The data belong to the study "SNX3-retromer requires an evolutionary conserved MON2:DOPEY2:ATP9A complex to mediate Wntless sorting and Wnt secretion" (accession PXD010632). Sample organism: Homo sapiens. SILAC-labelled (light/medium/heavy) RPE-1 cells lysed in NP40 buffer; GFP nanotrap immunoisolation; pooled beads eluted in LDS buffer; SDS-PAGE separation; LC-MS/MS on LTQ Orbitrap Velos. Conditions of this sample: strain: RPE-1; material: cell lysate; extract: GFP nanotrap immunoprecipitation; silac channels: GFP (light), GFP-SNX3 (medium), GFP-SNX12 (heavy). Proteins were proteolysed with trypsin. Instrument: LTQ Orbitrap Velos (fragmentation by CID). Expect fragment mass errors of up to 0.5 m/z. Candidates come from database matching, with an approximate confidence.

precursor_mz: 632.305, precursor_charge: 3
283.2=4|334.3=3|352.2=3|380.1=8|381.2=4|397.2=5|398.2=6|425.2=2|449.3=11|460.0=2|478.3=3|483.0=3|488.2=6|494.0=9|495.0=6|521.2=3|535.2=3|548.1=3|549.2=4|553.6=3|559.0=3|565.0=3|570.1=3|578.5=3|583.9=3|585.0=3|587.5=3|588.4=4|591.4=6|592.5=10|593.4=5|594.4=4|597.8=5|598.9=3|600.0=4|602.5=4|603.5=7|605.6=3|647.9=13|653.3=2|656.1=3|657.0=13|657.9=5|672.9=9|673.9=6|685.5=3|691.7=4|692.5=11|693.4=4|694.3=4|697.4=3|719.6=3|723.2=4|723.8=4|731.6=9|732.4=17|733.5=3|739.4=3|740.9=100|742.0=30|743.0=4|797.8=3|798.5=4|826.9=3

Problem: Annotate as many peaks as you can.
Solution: 478.3 [y4], 449.3 [y8^2], 657.0 [y12^2], 692.5 [y13^2], 740.9 [y14^2], 647.9 [y12-H2O^2], 592.5 [y11^2 or b12-H2O^2]

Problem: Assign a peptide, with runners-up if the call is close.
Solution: EGNNPAENGDAK(+4.03)TDQAQK(+4.03)
ID confidence: 0.99
Next best: nothing close

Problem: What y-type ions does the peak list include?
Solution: y4, y8, y12, y13 and y14.